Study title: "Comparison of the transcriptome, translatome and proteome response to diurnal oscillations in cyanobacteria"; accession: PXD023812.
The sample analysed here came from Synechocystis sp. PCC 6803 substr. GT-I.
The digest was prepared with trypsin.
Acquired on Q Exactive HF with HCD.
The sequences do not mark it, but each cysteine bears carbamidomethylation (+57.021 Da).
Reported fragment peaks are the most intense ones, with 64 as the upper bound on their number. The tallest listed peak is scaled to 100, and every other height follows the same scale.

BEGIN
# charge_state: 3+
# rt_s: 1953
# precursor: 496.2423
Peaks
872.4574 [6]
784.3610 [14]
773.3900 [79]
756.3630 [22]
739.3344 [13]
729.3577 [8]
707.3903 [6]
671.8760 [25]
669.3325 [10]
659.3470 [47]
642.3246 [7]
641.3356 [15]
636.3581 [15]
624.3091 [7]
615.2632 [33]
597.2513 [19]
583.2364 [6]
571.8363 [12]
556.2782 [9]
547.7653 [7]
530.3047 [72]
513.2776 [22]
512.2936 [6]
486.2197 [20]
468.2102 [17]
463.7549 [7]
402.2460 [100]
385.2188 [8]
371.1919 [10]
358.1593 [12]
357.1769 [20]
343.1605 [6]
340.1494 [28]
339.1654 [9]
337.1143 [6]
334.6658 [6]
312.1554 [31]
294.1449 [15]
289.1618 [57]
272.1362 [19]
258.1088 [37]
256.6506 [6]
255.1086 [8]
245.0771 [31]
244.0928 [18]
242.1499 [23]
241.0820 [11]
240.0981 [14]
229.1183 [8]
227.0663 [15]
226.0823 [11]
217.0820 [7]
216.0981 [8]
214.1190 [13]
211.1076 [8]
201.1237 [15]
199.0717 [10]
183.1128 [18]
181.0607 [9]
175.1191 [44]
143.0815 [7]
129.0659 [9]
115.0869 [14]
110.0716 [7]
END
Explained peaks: 175.1191 = y1 | 289.1618 = y2 | 402.2460 = y3 | 530.3047 = y4 | 659.3470 = y5 | 773.3900 = y6 | 872.4574 = y7 | 245.0771 = b2 | 358.1593 = b3 | 486.2197 = b4 | 615.2632 = b5 | 272.1362 = y2-NH3 | 385.2188 = y3-NH3 | 512.2936 = y4-H2O | 513.2776 = y4-NH3 | 641.3356 = y5-H2O | 642.3246 = y5-NH3 | 756.3630 = y6-NH3 | 556.2782 = y9-H2O^2 | 227.0663 = b2-H2O | 340.1494 = b3-H2O | 468.2102 = b4-H2O | 597.2513 = b5-H2O | 217.0820 = a2 | 201.1237 = int DI-CO | 214.1190 = int VN | 216.0981 = int NE-CO | 226.0823 = int NE-H2O | 229.1183 = int DI | 240.0981 = int QE-H2O | 242.1499 = int IQ | 244.0928 = int NE | 258.1088 = int QE | 343.1605 = int EVN | 357.1769 = int DIQ | 371.1919 = int IQE
Peptide matches:
1. EDIQEVNEQLNR - 99%
Modifications: none
Elemental formula: C60H99N19O25
Share of listed intensity explained: 74%
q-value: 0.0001
Protein: Sll0602 protein (sll0602, Q55726)
Protein's organism: Synechocystis sp.
Residues the ladder does not order: E1-D2